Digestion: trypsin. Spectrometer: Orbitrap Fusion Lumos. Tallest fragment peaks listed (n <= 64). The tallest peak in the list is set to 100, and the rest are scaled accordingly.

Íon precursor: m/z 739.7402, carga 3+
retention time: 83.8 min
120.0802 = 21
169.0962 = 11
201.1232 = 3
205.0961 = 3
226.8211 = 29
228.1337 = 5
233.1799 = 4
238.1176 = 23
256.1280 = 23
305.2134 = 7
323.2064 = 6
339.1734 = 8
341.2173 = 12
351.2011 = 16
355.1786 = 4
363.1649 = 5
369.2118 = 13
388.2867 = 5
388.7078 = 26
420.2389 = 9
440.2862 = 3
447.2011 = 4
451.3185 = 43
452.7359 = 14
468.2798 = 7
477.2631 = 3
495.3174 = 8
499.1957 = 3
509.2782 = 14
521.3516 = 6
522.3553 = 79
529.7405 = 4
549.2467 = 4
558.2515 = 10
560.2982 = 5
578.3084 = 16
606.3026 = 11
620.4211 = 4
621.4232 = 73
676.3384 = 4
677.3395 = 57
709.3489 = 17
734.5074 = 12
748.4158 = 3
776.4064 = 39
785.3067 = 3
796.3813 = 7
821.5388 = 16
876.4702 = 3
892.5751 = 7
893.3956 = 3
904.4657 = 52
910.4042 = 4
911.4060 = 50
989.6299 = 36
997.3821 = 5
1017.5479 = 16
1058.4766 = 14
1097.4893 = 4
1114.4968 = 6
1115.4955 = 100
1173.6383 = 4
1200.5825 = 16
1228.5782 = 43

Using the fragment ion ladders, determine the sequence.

The precursor's neutral mass is 2216.199 Da, given m/z 739.7402 and charge 3+.

We read the y series from the C-terminus, starting from water plus a proton (19.018):
y1 451.3185: +432.3007 = K(+304.21)
y2 522.3553: +71.0368 = A
y3 621.4232: +99.0679 = V
y4 734.5074: +113.0842 = L/I
y5 821.5388: +87.0314 = S
y6 892.5751: +71.0363 = A
y7 989.6299: +97.0548 = P
Gap between the last y ion and the whole peptide (MH+): 1227.58 = unidentified residues

The b ladder begins at 1.007 (a proton) and is read from the N-terminus:
b1 420.2389: +419.2316 = D with the terminal +304.21
b2 477.2631: +57.0242 = G
b3 578.3084: +101.0453 = T
b4 709.3489: +131.0405 = M
b5 796.3813: +87.0324 = S
b6 911.4060: +115.0247 = D
b7 1058.4766: +147.0706 = F
b8 1115.4955: +57.0189 = G
b9 1228.5782: +113.0827 = L/I

matched_peptide = [TMTpro]-DGTMSDFGIPASIVAK[TMTpro]; calculated_mass = 2216.201 Da. Telling L from I takes more than these masses.

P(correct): 0.99
Identified fragments:
mz,ion
120.0802,imm. F
169.0962,internal-PA
201.1232,internal-SI
205.0961,internal-FG
238.1176,internal-PAS-H2O
256.1280,internal-PAS
305.2134,cleaved tag
369.2118,internal-IPAS
420.2389,b1
451.3185,y1
468.2798,internal-PASIV
477.2631,b2
495.3174,y7(2+)
522.3553,y2
560.2982,b3-H2O
578.3084,b3
621.4232,y3
709.3489,b4
734.5074,y4
796.3813,b5
821.5388,y5
892.5751,y6
893.3956,b6-H2O
911.4060,b6
989.6299,y7
1058.4766,b7
1097.4893,b8-H2O
1115.4955,b8
1200.5825,a9
1228.5782,b9